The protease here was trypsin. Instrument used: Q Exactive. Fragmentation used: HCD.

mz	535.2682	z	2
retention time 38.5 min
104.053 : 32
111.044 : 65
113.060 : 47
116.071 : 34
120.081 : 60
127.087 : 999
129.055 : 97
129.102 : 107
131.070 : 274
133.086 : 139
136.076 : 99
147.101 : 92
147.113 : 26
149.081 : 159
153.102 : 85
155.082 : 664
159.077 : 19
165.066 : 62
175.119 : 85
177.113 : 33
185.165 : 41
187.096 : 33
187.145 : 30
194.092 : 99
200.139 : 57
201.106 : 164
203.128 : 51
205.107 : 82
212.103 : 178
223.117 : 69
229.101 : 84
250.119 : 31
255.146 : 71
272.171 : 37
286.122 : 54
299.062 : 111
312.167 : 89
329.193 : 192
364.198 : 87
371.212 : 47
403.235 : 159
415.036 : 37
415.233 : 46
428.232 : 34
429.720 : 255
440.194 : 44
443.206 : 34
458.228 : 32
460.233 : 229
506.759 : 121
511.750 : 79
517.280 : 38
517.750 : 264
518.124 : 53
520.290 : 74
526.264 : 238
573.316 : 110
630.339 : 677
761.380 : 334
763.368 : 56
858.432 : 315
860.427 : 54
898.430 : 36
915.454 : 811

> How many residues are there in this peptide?
11 residues.

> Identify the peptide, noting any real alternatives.
GPGPMGLMGPR
P(correct): 99%

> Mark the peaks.
y1 = 175.119, y2 = 272.171, y3 = 329.193, y4 = 460.233, y5 = 573.316, y6 = 630.339, y7 = 761.380, y8 = 858.432, y8^2 = 429.720, y9 = 915.454, y9^2 = 458.228, y10^2 = 506.759, b2 = 155.082, b3 = 212.103, b5 = 440.194, y2-NH3 = 255.146, y3-NH3 = 312.167, y4-NH3 = 443.206, y9-NH3 = 898.430, b3-H2O = 194.092, a2 = 127.087, parent-H2O^2 = 526.264, int PM-CO = 201.106, int PM = 229.101, int GPM = 286.122, imm(M) = 104.053